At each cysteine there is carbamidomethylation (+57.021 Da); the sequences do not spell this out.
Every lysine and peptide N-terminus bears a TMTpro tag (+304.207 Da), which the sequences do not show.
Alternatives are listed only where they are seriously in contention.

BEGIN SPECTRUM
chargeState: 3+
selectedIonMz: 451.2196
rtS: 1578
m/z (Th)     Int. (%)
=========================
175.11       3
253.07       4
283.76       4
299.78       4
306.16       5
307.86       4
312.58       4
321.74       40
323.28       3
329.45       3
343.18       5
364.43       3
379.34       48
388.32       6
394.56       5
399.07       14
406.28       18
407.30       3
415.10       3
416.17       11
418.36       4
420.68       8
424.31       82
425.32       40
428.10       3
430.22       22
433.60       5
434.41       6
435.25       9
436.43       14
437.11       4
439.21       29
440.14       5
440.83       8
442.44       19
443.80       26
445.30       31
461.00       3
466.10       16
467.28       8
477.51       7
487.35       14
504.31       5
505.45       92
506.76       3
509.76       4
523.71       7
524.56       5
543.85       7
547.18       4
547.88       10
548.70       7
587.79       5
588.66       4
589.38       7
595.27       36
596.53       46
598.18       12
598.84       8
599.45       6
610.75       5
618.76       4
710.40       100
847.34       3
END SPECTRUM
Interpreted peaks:
m/z 175.11: y1 +R
m/z 306.16: y2 +M
m/z 466.10: y3 +C
m/z 595.27: y4 +E
m/z 710.40: y5 +D
m/z 847.34: y6 +H
m/z 424.31: y6++
m/z 406.28: b1 +T
m/z 505.45: b2 +V
m/z 321.74: b3++ +H
m/z 379.34: b4++ +D
m/z 443.80: b5++ +E
m/z 589.38: b7++ +CM
m/z 487.35: b2-H2O
m/z 445.30: prec-H2O+++
m/z 407.30: b1 M+1
Sequences that fit:
1. TVHDECMR	99%
Modified residues: only the fixed ones | Chemical formula: C48[13C]7H91N15[15N]2O18S2 | Theoretical neutral mass: 1350.6345 Da | Mass error: +1.8 ppm | Backbone bonds with an ion: 7 of 7

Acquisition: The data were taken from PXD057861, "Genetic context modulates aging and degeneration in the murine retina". Species of origin: Mus musculus. The sample: material: retina; mixed conditions: nine mouse strains at 4, 12 and 18 months, both sexes, plus pooled carrier channel. Protease for the digest: trypsin. Spectra from Orbitrap Eclipse, fragmentation method CID. MS2 resolution: low (0.5 m/z tolerance).